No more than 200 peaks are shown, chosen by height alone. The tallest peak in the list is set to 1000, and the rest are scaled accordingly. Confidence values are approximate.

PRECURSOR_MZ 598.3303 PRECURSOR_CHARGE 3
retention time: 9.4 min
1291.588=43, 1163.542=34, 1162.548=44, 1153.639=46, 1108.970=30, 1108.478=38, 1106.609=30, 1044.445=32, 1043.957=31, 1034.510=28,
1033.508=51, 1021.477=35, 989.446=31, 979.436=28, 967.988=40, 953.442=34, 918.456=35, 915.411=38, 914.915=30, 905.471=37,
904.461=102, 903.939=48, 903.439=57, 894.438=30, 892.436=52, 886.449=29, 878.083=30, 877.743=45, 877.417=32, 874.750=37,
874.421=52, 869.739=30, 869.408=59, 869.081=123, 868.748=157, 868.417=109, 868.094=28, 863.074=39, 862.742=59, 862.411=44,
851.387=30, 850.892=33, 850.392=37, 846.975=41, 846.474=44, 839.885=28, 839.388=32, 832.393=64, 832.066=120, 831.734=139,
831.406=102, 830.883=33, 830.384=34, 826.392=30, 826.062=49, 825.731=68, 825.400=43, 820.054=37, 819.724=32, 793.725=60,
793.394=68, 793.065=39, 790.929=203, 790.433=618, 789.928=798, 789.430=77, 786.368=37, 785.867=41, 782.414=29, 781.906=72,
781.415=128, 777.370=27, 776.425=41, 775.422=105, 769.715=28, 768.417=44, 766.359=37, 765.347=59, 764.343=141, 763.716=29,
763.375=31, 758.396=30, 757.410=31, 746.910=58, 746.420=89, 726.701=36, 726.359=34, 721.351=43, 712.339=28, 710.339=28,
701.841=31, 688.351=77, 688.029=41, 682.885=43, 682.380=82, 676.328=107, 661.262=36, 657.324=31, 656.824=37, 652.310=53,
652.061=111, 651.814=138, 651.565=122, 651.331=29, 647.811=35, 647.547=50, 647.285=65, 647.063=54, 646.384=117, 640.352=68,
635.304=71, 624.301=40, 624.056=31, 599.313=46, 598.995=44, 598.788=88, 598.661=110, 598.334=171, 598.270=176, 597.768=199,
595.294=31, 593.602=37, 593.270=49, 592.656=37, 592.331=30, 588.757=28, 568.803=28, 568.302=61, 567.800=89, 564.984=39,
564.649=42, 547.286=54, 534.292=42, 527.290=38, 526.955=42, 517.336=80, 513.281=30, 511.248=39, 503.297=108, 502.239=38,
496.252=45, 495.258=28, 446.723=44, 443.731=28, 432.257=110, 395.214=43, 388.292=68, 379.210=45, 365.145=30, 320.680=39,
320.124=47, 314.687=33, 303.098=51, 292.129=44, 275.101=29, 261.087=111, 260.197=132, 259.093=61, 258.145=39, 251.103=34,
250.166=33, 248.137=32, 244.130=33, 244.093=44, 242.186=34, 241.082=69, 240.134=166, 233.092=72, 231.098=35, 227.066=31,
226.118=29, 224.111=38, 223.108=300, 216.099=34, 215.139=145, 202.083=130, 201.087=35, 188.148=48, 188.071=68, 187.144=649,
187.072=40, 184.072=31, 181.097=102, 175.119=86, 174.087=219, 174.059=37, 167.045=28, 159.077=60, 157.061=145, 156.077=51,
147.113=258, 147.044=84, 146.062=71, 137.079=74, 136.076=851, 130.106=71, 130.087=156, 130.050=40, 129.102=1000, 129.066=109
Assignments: y1 (175.119), y4 (432.257), y5 (503.297), y6 (640.352), y6^2 (320.680), y7 (768.417), y10 (1106.609), y12^2 (682.380), y13^2 (746.420), y14^2 (789.928), y14^3 (526.955), y15^2 (846.474), y15^3 (564.649), b2 (215.139), b10 (1153.639), y14-NH3^2 (781.415), b14-H2O^2 (757.410), a2 (187.144), precursor-H2O^3 (592.331), precursor-NH3^3 (592.656), precursor^3 (598.334), int GLS-H2O (240.134), int GLS (258.145), int HAGL (379.210), a2 isotope (188.148), y14^3 isotope (527.290), y15^3 isotope (564.984), y12^2 isotope (682.885), y14^2 isotope (790.433), y14^2 2nd isotope (790.929), y15^2 isotope (846.975)
Plausible peptides:
  TLSQTRPLQQHAGLSR, 99%
Chemical formula: C75H129N27O24
Precursor error: -0.7 ppm
Bond coverage: 10 of 15
Observed mass: 1791.969 Da
Stretches of unproven order: T5-R6, P7-Q9, G13-S15

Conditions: Sample conditions: strain: H9c2. The digestion used trypsin. Fragmentation: HCD.